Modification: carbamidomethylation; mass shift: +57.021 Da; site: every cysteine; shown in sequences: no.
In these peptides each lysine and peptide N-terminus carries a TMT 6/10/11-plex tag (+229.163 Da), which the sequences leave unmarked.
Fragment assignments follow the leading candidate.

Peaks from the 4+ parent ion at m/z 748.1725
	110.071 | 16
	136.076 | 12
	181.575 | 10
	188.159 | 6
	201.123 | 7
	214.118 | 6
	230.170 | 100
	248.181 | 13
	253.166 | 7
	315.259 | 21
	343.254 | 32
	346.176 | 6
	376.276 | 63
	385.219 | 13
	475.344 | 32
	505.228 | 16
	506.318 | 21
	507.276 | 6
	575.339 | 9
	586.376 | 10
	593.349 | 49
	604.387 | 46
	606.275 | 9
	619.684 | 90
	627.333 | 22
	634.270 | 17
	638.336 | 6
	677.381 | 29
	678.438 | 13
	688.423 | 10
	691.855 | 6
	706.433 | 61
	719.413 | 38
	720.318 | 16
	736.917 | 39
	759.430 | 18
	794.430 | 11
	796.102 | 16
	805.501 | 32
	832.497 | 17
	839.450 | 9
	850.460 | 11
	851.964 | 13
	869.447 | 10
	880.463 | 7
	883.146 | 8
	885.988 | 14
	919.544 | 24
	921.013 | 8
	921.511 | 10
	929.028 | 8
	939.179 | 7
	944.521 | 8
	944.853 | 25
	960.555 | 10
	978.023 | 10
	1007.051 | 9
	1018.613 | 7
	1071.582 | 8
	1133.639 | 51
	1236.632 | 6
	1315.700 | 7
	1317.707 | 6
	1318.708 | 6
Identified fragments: 136.076 immonium Y, 201.123 internal SL, 214.118 internal VN, 230.170 cleaved tag, 315.259 a1, 343.254 b1, 376.276 y1, 385.219 internal DLR, 475.344 y2, 506.318 b2, 575.339 b3-H2O, 586.376 y3-H2O, 593.349 b3, 604.387 y3, 619.684 y13^3+, 677.381 b15^3+, 678.438 a4, 688.423 b4-H2O, 706.433 b4, 719.413 y4, 736.917 y10^2+, 759.430 b11^2+, 794.430 y11^2+, 796.102 b18^3+, 805.501 b5, 832.497 y5, 883.146 y20^3+, 885.988 b13-NH3^2+, 919.544 b6, 929.028 y13^2+, 960.555 y6, 978.023 y14-NH3^2+, 1007.051 b15-NH3^2+, 1018.613 b7, 1071.582 y7-H2O, 1133.639 b8, 1315.700 y20-NH3^2+
Proposed sequence: LYSLVNVDLRDNRIEQLDEVK (firm, 99%)
Chemical formula: C126[13C]8H223N33[15N]2O41; Calculated monoisotopic mass: 2988.6650 Da; Precursor error: -1.4 ppm; Matched intensity: 77%; Cleavages seen: 16 of 20; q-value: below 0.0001; Protein's organism: Mus musculus; Observed mass: 2988.661 Da

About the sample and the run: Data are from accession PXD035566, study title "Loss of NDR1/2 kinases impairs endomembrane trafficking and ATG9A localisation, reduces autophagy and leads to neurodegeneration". The sample was prepared from Mus musculus. Sample conditions: strain: C57BL/6J background; material: hippocampus; time: postnatal day 20; extract: total proteome (phospho-enrichment flow-through), high-pH reversed-phase fraction; tmt mix: 5 control and 5 Ndr1/2 double knockout hippocampi; fraction: high-pH fraction 4. Protease: trypsin. The measurements used Orbitrap Eclipse as the mass spectrometer and HCD for fragmentation.